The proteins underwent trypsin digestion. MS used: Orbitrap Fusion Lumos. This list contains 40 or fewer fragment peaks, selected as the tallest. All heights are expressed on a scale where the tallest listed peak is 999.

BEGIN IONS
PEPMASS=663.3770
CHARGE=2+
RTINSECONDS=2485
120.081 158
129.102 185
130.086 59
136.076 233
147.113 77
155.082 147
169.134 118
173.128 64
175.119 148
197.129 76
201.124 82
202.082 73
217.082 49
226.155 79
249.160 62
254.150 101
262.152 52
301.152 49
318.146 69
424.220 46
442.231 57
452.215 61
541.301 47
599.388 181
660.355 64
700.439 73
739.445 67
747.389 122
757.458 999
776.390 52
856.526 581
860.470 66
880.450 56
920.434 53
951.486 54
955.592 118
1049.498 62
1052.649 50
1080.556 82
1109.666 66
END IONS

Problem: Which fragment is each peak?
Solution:
m/z 175.119: y1
m/z 599.388: y5
m/z 700.439: y6
m/z 757.458: y7
m/z 856.526: y8
m/z 955.592: y9
m/z 1052.649: y10
m/z 1109.666: y11
m/z 217.082: b2
m/z 739.445: y7-H2O
m/z 452.215: b5-H2O
m/z 155.082: int. GP
m/z 169.134: int. PV-CO
m/z 197.129: int. PV
m/z 254.150: int. GPV

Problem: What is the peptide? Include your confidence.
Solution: TDGPVVGTPLITR
How sure: 99%
Lower-ranked matches: none in contention

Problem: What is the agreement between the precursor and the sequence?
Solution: The expected m/z is 663.3748, making the error +3.3 ppm.

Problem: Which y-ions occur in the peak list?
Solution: y1, y5, y6, y7, y8, y9, y10 and y11.

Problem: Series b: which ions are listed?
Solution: b2.